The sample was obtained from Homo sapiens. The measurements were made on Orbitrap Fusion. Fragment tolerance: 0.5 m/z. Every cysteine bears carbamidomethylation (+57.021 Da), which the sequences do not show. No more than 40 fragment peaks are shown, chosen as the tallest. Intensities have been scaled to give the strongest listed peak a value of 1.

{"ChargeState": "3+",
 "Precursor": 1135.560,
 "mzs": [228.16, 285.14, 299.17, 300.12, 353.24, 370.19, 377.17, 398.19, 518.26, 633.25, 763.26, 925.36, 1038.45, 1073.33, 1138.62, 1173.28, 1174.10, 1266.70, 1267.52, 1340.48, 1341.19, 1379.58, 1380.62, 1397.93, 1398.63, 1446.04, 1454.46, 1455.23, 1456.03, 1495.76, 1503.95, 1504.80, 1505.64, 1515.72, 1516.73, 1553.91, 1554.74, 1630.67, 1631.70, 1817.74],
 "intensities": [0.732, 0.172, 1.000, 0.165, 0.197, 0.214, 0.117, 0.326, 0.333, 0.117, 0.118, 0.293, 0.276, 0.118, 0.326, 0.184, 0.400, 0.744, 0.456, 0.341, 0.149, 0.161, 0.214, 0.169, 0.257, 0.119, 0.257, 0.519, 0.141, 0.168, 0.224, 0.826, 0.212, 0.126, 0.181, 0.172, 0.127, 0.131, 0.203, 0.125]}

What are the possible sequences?
LNAVVNDFWAEISESVDK[Label:13C(6)15N(2)]IEVLYEDEGFR[Label:13C(6)15N(4)] 99%

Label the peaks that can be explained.
b2 228.16, b3 299.17, a4 370.19, b4 398.19, y4 518.26, y5 633.25, y7 925.36, y8 1038.45, y18++ 1073.33, y21++ or y10 1266.70, y22++ 1340.48, y11 1379.58, y23++ 1397.93, y24++ 1454.46, y12 1515.72, y26++ 1553.91, y13 1630.67

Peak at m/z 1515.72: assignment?
m/z: 1515.72 | Ion: y12 | Description: the last 12 residues (KIEVLYEDEGFR), charge 1+

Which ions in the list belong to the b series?
b2, b3 and b4.